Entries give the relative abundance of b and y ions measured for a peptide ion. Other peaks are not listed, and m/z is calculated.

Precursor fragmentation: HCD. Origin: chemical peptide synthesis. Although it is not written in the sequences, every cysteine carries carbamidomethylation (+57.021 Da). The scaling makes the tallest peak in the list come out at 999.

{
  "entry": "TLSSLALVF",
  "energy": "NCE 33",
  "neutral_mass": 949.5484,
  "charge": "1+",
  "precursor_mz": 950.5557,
  "mass": [166.0863,215.1390,265.1547,302.1711,389.2031,502.2871,573.3243,686.4083],
  "h": [281,687,437,343,281,281,999,250],
  "ion": ["y1","b2","y2","b3","b4","b5","b6","b7"]
}

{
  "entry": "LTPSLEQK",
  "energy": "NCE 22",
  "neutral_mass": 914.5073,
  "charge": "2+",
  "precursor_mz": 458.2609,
  "mass": [215.1390,275.1714,351.1951,401.7189,604.3301,701.3828],
  "h": [240,10,999,30,20,490],
  "ion": ["b2","y2","y6++","y7++","y5","y6"]
}

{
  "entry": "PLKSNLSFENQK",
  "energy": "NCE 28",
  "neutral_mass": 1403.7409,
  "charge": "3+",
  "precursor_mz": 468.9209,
  "mass": [147.1128,211.1441,270.6606,275.1714,327.2027,333.1663,339.2391,370.7187,376.6823,389.2143,426.2711,433.2243,444.2529,508.7742,518.2569,540.3140,565.7957,597.8093,629.8250,653.3981,654.3513,665.3253,740.4301,752.3574,865.4414,887.4985,979.4843,1066.5164,1130.5841],
  "h": [70,100,20,60,130,140,40,160,60,240,30,20,50,40,490,120,40,230,20,120,320,999,80,909,40,20,20,80,10],
  "ion": ["y1","b2","b5++","y2","b6++","y5++","b3","b7++","y6++","y3","b4","y7++","b8++","b9++","y4","b5","b10++","y10++","b11++","b6","y11++","y5","b7","y6","y7","b8","y8","y9","b10"]
}

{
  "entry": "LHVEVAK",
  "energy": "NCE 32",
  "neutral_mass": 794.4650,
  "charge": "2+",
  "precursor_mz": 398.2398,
  "mass": [147.1128,218.1499,251.1503,317.2183,341.6978,350.2187,446.2609,479.2613,545.3293,578.3297,649.3668,682.3882],
  "h": [400,280,649,190,999,160,160,160,470,70,20,90],
  "ion": ["y1","y2","b2","y3","y6++","b3","y4","b4","y5","b5","b6","y6"]
}